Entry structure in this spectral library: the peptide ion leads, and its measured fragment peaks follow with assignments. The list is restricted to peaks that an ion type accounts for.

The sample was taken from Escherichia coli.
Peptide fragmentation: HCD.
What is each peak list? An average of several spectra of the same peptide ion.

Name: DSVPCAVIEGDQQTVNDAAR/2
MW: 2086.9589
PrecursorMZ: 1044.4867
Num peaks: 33
101.071 115 Q immonium
158.092 65 y1-NH3
169.133 114 int(VP-CO)
173.074 151 int(PC-CO)
175.071 46 a2
175.119 305 y1
185.055 48 b2-H2O
197.128 62 int(VP)
201.069 452 int(PC)
203.066 91 b2
230.113 57 int(QT)
246.156 62 y2
272.106 999 int(PCA)
284.123 173 b3-H2O
317.192 453 y3
432.219 110 y4
484.258 77 int(PCAVI)
546.262 180 y5
555.221 101 b6-H2O
573.234 44 b6
645.330 94 y6
746.378 170 y7
874.436 85 y8
985.468 105 y9-NH3
1002.496 278 y9
1117.518 65 y10
1157.522 68 y11-NH3
1174.542 448 y11
1285.569 70 y12-H2O
1286.560 73 y12-NH3
1303.585 348 y12
1416.667 268 y13
1515.728 67 y14
Probability correct: 0.99

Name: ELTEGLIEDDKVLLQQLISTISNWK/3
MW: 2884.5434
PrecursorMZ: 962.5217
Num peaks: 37
213.089 113 int(TE-H2O)
225.126 198 b2-H2O
231.099 164 int(TE)
243.135 315 b2
257.127 120 int(QQ)
288.121 286 int(TEG)
300.158 130 int(EGL)
326.173 365 b3-H2O
333.195 271 y2
344.185 121 b3
430.210 89 y3-NH3
447.238 240 y3
455.217 100 b4-H2O
512.240 364 b5-H2O
517.245 81 y4-NH3
530.251 118 b5
534.272 554 y4
615.338 108 a6
625.324 378 b6-H2O
643.333 242 b6
647.357 218 y5
738.406 132 b7-H2O
748.406 299 y6
756.420 97 b7
835.438 999 y7
948.523 801 y8
1061.610 398 y9
1172.638 114 y10-NH3
1189.666 326 y10
1300.699 151 y11-NH3
1317.725 218 y11
1324.666 102 b12-H2O
1342.676 118 b12
1430.799 191 y12
1455.760 116 b13
1543.881 167 y13
1568.838 87 b14
Probability correct: 0.99

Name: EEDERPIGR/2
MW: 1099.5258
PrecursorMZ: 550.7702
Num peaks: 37
102.055 43 a1
112.087 41 R-NH3 immonium
157.109 12 y1-H2O
158.092 40 y1-NH3
175.119 114 y1
215.114 41 y2-NH3
221.643 12 y4²⁺
231.098 55 a2
232.140 73 y2
241.081 50 b2-H2O
259.092 24 b2
286.151 12 int(ER)
291.179 11 y5-NH3²⁺
299.693 205 y5²⁺
345.225 11 y3
355.209 51 y6-H2O²⁺
355.706 21 y6-H2O²⁺ M+1
356.109 37 b3-H2O
364.214 999 y6²⁺
413.215 16 y7-NH3²⁺
421.727 161 y7²⁺
424.266 10 y4-H2O
425.250 18 y4-NH3
442.277 287 y4
477.247 11 y8-H2O²⁺
486.249 137 y8²⁺
541.765 540 precursor-H2O²⁺
581.350 37 y5-NH3
641.251 29 b5-H2O
659.262 62 b5
710.394 29 y6-NH3
825.419 69 y7-NH3
841.403 12 a7
851.385 31 b7-H2O
869.396 16 b7
908.406 15 b8-H2O
926.419 52 b8
Probability correct: 0.99